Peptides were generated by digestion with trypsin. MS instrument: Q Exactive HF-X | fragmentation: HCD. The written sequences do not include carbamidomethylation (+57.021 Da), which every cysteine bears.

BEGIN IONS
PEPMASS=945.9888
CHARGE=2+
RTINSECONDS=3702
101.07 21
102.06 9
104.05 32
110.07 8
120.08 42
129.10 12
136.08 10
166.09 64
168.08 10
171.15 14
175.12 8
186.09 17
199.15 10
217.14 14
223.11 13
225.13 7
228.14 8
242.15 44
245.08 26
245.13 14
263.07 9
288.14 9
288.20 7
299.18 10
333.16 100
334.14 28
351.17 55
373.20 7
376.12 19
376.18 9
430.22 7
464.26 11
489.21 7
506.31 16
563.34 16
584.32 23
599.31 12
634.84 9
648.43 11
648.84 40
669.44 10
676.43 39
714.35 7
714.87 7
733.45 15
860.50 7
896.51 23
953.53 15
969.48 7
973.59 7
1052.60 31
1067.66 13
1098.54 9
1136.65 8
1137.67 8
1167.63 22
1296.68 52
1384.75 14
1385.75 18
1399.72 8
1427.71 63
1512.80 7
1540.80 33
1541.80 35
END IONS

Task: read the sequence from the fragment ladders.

Precursor record: m/z 945.9888 | charge 2+ | neutral mass 1889.963 Da.

y fragments, read from the C-terminus, starting with one water and one proton (19.018):
y1 166.09: +147.07 = F
y2 223.11: +57.02 = G
y3 351.17: +128.06 = Q
y4 464.26: +113.09 = L/I
Last y ion to whole peptide (MH+): 1426.71 = a stretch that the mass alone does not identify

From the N-terminus, the b series, with one proton (1.007) as its origin:
b2 199.15: +198.14 = a mass that would fit V + V
b? 506.31: +307.16 = a stretch that the mass alone does not identify
b? 563.34: +57.03 = G
b? 676.43: +113.09 = L/I
b? 733.45: +57.02 = G
b? 896.51: +163.06 = Y
b? 953.53: +57.02 = G
b? 1052.60: +99.07 = V
b? 1167.63: +115.03 = D
b? 1296.68: +129.05 = E
b? 1427.71: +131.03 = M
b? 1540.80: +113.09 = L/I
Between the last b ion and the whole peptide (MH+ - H2O): 332.16 = a stretch that the mass alone does not identify

Sequence with mass gaps: <198.14><307.16>GLGYGVDEMLQGF. Mass does not tell L from I, so L stands for either.

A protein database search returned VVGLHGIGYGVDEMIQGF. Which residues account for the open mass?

The gap of 198.14 is VV, calculated 198.137.
The gap of 307.16 is GLH, calculated 307.164.
The peptide's calculated mass is 1889.935 Da.

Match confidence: 99%
Assigned peaks:
101.07  imm Q
102.06  imm E
104.05  imm M
110.07  imm H
120.08  imm F
136.08  imm Y
166.09  y1
171.15  a2
186.09  int. QG
199.15  b2
217.14  int. MI-28
223.11  y2
228.14  int. GIG
242.15  int. IQ
245.08  int. DE
245.13  int. MI
299.18  int. IQG
333.16  y3-18
334.14  y3-17
351.17  y3
373.20  int. MIQ
376.12  int. DEM
430.22  int. MIQG
464.26  y4
489.21  int. DEMI
506.31  b5
563.34  b6
584.32  b12^2
648.43  a7
648.84  b13^2
676.43  b7
733.45  b8
896.51  b9
953.53  b10
1052.60  b11
1167.63  b12
1296.68  b13
1399.72  a14
1427.71  b14
1512.80  a15
1540.80  b15
1541.80  b15 M+1